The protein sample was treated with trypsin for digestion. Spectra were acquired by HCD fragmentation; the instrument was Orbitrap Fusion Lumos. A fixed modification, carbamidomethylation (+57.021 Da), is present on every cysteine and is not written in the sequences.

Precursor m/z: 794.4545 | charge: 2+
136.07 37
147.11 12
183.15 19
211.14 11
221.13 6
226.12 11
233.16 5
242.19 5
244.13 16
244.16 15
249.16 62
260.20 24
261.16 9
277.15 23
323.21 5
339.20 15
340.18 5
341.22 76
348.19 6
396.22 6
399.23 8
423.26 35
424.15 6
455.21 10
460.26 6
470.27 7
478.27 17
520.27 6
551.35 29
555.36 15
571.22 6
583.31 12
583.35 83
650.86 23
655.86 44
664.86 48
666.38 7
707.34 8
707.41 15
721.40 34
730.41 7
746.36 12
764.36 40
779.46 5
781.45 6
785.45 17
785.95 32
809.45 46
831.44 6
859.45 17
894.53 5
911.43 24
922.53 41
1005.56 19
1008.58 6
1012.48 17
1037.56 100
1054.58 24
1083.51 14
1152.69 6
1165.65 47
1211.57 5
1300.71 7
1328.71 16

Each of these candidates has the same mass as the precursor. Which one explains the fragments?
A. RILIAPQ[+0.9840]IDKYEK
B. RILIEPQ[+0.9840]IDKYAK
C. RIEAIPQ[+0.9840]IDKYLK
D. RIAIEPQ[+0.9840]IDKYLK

Option C: RIEAIPQ[+0.9840]IDKYLK. Matched b and y ions stand at 2 for A, 2 for B, 17 for C and 15 for D.

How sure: almost certain
Assigned peaks:
147.11 y1
260.20 y2
423.26 y3
551.35 y4
666.38 y5
779.46 y6
1005.56 y8
399.23 b3
470.27 b4
583.35 b5
809.45 b7
922.53 b8
1037.56 b9
1165.65 b10
1328.71 b11
664.86 b11++
721.40 b12++
242.19 y2-H2O
1300.71 y11-H2O
650.86 y11-H2O++
707.41 y12-H2O++
396.22 b7-H2O++
655.86 b11-H2O++
555.36 a5
781.45 a7
894.53 a8
785.45 p-H2O++
785.95 p-NH3++
183.15 int. IP-CO
211.14 int. IP
244.13 int. DK
249.16 int. YL-CO
277.15 int. YL
340.18 int. IPQ[+0.9840]
455.21 int. PQ[+0.9840]ID
520.27 int. IDKY
583.31 int. PQ[+0.9840]IDK
746.36 int. PQ[+0.9840]IDKY
136.07 imm. Y